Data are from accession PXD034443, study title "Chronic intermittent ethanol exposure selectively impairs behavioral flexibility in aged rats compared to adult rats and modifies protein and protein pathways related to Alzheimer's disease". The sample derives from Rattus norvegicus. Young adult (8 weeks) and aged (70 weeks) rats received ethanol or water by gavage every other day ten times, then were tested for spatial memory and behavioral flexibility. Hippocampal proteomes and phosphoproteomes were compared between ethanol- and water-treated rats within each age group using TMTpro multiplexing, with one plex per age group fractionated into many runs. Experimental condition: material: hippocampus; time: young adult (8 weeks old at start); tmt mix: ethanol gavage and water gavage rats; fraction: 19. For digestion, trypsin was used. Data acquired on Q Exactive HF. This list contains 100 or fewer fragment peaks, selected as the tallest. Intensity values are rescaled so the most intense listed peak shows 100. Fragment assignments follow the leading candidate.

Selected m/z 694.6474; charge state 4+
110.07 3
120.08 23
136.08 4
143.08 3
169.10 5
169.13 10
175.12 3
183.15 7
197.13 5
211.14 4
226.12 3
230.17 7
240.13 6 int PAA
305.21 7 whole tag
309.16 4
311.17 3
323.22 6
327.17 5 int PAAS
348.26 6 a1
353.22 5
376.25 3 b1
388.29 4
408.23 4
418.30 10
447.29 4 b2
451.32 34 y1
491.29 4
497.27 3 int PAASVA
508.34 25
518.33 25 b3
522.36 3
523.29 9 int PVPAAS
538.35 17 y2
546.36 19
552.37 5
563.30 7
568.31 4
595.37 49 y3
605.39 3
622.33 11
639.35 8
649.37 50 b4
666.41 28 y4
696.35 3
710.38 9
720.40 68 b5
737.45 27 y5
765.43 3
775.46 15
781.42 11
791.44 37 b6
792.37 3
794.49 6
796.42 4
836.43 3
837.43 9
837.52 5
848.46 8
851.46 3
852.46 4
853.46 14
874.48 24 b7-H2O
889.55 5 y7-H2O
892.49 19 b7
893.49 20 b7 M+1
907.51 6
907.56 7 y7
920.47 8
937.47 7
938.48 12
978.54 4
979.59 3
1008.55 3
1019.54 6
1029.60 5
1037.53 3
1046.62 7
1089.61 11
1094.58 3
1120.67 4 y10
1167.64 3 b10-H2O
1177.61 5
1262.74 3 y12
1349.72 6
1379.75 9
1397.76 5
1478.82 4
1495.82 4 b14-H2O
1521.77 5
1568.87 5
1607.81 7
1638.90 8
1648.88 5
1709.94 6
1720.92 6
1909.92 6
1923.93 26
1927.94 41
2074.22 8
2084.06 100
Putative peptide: [TMTpro]-AAAMAATPVPAASVAAAAAAVAAGSK[TMTpro] (high, 99%)
Modified residues: a TMTpro tag on the N-terminus and a TMTpro tag on K26; Theoretical neutral mass: 2774.5610 Da; Precursor error: -0.2 ppm; Organism: Rattus norvegicus; Observed mass: 2774.560 Da; Stretches of unproven order: P8-V14, A20-V21